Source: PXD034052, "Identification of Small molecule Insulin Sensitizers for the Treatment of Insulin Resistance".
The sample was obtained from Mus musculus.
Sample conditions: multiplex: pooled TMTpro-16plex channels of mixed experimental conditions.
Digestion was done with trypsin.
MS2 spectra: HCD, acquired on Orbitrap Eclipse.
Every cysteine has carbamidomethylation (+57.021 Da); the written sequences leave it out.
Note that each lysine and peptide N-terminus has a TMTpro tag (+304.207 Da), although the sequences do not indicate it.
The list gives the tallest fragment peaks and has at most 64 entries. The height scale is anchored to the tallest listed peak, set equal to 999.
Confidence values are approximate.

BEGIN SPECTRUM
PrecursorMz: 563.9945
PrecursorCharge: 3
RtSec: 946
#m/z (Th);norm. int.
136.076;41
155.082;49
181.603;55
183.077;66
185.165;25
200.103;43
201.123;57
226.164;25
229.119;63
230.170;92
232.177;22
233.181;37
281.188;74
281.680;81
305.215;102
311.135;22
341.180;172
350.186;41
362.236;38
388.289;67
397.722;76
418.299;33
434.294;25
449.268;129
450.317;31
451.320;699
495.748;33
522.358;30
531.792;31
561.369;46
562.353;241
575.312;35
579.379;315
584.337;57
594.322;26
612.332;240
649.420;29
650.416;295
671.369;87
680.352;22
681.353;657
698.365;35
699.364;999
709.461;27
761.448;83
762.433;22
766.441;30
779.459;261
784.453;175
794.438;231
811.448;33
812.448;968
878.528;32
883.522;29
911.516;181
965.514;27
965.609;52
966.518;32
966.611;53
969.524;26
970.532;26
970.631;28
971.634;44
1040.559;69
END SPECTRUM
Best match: GSYSLVEAQK, probability 0.99
Elemental formula: C63[13C]14H126N14[15N]4O23
Monoisotopic mass: 1688.9594 Da
Bond coverage: 9 of 9
Protein: Vascular cell adhesion protein 1 (Vcam1, P29533)
Taxon: Mus musculus
Measured neutral mass: 1688.962 Da
Order taken from the database: none
Identified fragments: 699.364 [b4], 812.448 [b5], 451.320 [y1], 681.353 [b4-H2O], 579.379 [y2], 650.416 [y3], 779.459 [y4], 562.353 [y2-NH3], 612.332 [b3], 794.438 [b5-H2O], 911.516 [b6], 784.453 [a5], 449.268 [b2], 305.215 [cleaved tag], 671.369 [a4], 761.448 [y4-H2O], 281.680 [y2-NH3++], 1040.559 [b7], 229.119 [internal VE], 201.123 [internal SL], 584.337 [a3], 561.369 [y2-H2O], 200.103 [internal AQ], 136.076 [imm Y], 362.236 [b1], 878.528 [y5], 883.522 [a6], 594.322 [b3-H2O], 434.294 [y1-NH3], 226.164 [y1++], 762.433 [y4-NH3]